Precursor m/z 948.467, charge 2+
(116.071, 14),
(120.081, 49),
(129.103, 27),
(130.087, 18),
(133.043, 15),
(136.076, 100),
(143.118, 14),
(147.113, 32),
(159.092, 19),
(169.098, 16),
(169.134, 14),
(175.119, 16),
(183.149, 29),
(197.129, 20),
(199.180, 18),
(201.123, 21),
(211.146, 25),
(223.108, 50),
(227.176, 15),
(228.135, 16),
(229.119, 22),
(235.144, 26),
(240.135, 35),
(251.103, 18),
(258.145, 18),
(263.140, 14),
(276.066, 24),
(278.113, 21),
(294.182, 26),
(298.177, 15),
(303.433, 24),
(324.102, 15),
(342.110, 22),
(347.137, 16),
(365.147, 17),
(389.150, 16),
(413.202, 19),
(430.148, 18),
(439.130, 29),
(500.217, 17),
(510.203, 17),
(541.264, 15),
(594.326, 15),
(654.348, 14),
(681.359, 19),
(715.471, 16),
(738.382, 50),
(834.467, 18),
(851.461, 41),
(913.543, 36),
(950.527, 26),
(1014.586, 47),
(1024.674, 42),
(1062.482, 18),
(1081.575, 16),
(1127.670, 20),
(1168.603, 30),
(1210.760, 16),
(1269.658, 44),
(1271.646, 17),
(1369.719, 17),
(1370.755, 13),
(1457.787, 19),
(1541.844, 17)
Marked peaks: 147.113 y1 | 294.182 y2 | 594.326 y6 | 681.359 y7 | 738.382 y8 | 851.461 y9 | 950.527 y10 | 1081.575 y11 | 1168.603 y12 | 1269.658 y13 | 251.103 b2 | 365.147 b4 | 129.103 y1-H2O | 130.087 y1-NH3 | 347.137 b4-H2O | 510.203 b5-H2O | 223.108 a2 | 240.135 int LGS-H2O | 258.145 int LGS | 278.113 int YGG | 120.081 F immonium | 136.076 Y immonium
Leading candidate: SYGGYVTSMVLGSGSGVFK, 99%
Mods: none
Chemical formula: C85H130N20O27S
Theoretical neutral mass: 1894.9135 Da
Bonds covered: 12 of 18
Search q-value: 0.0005
Measured neutral mass: 1894.919 Da
Residues the ladder does not order: S1-Y2, Y5-V6, G14-V17

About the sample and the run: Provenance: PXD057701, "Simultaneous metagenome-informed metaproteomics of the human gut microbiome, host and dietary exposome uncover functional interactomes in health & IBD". Organisms in this study: Homo sapiens and Mus musculus. Protein digestion was performed with trypsin. MS/MS fragmentation: HCD.